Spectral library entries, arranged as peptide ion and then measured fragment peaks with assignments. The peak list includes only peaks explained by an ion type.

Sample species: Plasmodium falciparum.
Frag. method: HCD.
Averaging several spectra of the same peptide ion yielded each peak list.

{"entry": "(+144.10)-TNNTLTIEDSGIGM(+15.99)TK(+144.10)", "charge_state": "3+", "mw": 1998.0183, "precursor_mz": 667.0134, "MZ": [102.055, 143.119, 145.109, 171.114, 187.145, 197.130, 215.140, 228.136, 243.135, 246.158, 291.216, 358.163, 360.202, 374.254, 392.265, 474.246, 475.303, 532.324, 539.302, 547.299, 557.283, 575.294, 596.323, 645.409, 660.384, 670.369, 688.379, 702.432, 709.409, 766.431, 771.416, 789.422, 853.463, 884.502, 902.511, 904.493, 968.491, 1031.555, 1033.537], "relInt": [159, 139, 290, 83, 253, 81, 230, 79, 129, 101, 997, 92, 88, 98, 608, 275, 212, 999, 139, 78, 340, 575, 877, 156, 79, 189, 531, 198, 111, 166, 924, 443, 112, 191, 91, 146, 107, 80, 91], "label": ["E immonium", "int. GI-CO", "tag ion", "int. GI", "int. TL-CO", "int. TL-H2O", "int. TL", "int. GIG", "int. IE", "b1", "y1", "int. IED", "b2", "y2-H2O", "y2", "b3", "y3-CH4SO", "y4-CH4SO", "y3", "a4", "b4-H2O", "b4", "y4", "y5-CH4SO", "a5", "b5-H2O", "b5", "y6-CH4SO", "y5", "y6", "b6-H2O", "b6", "y7", "b7-H2O", "b7", "y8-CH4SO", "y8", "b8", "y9-CH4SO"]}
Conf.: 99%

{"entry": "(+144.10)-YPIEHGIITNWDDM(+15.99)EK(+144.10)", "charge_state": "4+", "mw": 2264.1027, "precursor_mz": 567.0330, "MZ": [102.055, 110.072, 136.076, 145.109, 159.092, 183.150, 211.145, 216.099, 280.179, 291.216, 308.174, 402.249, 420.261, 503.298, 534.308, 575.827, 584.833, 618.326, 632.849, 641.854, 647.357, 682.325, 733.354, 797.353], "relInt": [69, 541, 244, 577, 999, 49, 40, 44, 80, 938, 248, 305, 398, 176, 262, 204, 66, 173, 55, 137, 134, 103, 88, 50], "label": ["E immonium", "H immonium", "Y immonium", "tag ion", "W immonium", "int. PI-CO", "int. PI", "int. TN", "a1", "y1", "b1", "y2-H2O", "y2", "y3-CH4SO", "b8++", "b9-H2O++", "b9++", "y4-CH4SO", "b10-H2O++", "b10++", "b4", "y4", "y5-CH4SO", "y5"]}
Conf.: 98%

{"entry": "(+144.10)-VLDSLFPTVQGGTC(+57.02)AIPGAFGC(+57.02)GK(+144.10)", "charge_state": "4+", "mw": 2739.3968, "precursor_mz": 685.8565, "MZ": [101.071, 127.087, 133.043, 145.108, 155.082, 171.113, 181.098, 199.108, 201.124, 226.119, 228.135, 229.119, 232.076, 244.178, 291.216, 348.237, 357.263, 373.189, 426.236, 469.239, 472.290, 508.268, 541.313, 559.325, 565.291, 644.413, 654.396, 672.408, 712.359, 783.401, 791.482, 819.476, 840.418, 937.471, 999.567, 1017.579], "relInt": [54, 59, 127, 120, 260, 82, 175, 102, 55, 326, 75, 56, 53, 79, 410, 325, 58, 61, 131, 577, 335, 204, 180, 381, 537, 113, 470, 634, 307, 122, 102, 734, 245, 999, 93, 50], "label": ["Q immonium", "int. PG-CO", "C(cam) immonium", "tag ion", "int. PG", "int. PT-CO", "int. PT-H2O", "int. PT", "int. SL", "int. PGA", "int. VQ", "int. LD", "int. C(+57.02)A", "b1", "y1", "y2", "b2", "int. PGAF", "int. PTVQ", "y8++", "b3", "y3", "b4-H2O", "b4", "y4", "a5", "b5-H2O", "b5", "y5", "y6", "a6", "b6", "y7", "y8", "b8-H2O", "b8"]}
Conf.: 99%